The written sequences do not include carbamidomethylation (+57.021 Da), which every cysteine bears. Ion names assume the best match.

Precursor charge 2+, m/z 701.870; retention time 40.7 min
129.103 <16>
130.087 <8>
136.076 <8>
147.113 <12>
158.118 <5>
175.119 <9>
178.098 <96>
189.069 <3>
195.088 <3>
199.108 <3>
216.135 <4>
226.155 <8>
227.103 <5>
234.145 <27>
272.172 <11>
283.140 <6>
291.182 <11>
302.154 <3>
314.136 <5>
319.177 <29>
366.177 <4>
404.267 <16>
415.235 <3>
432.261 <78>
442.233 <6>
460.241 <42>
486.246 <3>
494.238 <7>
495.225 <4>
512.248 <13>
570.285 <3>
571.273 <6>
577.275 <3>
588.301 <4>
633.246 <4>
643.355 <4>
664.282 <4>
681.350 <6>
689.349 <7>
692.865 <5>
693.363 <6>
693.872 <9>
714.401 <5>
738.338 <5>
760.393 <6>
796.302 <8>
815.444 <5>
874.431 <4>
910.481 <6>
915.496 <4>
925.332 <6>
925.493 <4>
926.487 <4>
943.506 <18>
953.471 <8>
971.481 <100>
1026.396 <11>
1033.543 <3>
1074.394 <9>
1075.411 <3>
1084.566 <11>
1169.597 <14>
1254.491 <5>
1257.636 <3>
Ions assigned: y1 at 147.113, y2 at 234.145, y4 at 460.241, y5 at 588.301, y6 at 689.349, y7 at 760.393, y8 at 874.431, y9 at 971.481, y9²⁺ at 486.246, y10 at 1084.566, b5 at 643.355, b7 at 815.444, b8 at 943.506, b10 at 1169.597, y1-H2O at 129.103, y1-NH3 at 130.087, y2-H2O at 216.135, y4-H2O at 442.233, y5-H2O at 570.285, y5-NH3 at 571.273, y9-H2O at 953.471, b8-H2O at 925.493, a8 at 915.496, p-H2O²⁺ at 692.865, p-NH3²⁺ at 693.363, int PE-CO at 199.108, int PE at 227.103, int PNA at 283.140, int PES at 314.136, int PNATQ at 512.248, imm. Y at 136.076
Candidates, best first:
- [Acetyl]-YLIPNATQPESK, high
Modified residues: acetylation on the N-terminus | Formula: C63H99N15O21 | Theoretical neutral mass: 1401.7140 Da | Matched intensity: 49% | Backbone bonds with an ion: 9 of 11 | Protein match: 14-3-3 protein beta/alpha (YWHAB, P31946) | Location: 106-117 | Neutral mass: 1401.725 Da | Order taken from the database: Y1-L2, P9-E10

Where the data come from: The sample under study is from Homo sapiens. Sample details: run type: fraction series; strain: HEK293; material: cells; dose: 250 µg peptide; fraction: 04. Enzyme: trypsin. The fragmentation method was HCD.